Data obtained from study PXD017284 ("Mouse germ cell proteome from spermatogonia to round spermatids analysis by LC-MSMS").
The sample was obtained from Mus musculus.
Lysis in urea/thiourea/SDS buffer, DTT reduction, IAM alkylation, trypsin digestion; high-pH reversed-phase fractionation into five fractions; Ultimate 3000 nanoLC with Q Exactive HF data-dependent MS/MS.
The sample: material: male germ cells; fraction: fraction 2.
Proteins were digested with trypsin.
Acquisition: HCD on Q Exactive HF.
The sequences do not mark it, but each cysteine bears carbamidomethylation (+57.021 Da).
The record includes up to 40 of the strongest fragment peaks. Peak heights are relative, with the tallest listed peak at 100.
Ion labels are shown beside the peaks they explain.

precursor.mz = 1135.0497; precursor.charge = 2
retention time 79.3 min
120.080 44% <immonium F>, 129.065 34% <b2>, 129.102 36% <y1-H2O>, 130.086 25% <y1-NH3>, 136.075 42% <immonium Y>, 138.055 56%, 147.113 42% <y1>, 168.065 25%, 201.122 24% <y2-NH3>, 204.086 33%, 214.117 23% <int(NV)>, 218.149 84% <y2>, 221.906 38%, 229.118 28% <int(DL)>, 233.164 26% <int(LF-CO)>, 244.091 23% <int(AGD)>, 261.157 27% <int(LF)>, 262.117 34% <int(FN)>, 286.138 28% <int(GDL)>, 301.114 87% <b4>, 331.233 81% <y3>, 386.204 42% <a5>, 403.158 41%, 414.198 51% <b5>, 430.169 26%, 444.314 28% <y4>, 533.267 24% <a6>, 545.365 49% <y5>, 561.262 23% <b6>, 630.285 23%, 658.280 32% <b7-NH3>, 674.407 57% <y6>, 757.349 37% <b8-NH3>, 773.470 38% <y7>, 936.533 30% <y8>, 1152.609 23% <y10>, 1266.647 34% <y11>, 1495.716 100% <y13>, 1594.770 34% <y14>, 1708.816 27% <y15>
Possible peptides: {"GAGDLFNVNDNSEYVETIIAK": "99%"}
PTMs: none | Monoisotopic mass: 2268.0910 Da | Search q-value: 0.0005 | From protein: 26S proteasome non-ATPase regulatory subunit 1 (Psmd1, Q3TXS7) | Location: 83-103 | Protein's organism: Mus musculus | Precursor neutral mass: 2268.085 Da | Specificity: one end was not made by the enzyme | Residues the ladder does not order: G1-A2, G3-D4, N9-D10, S12-E13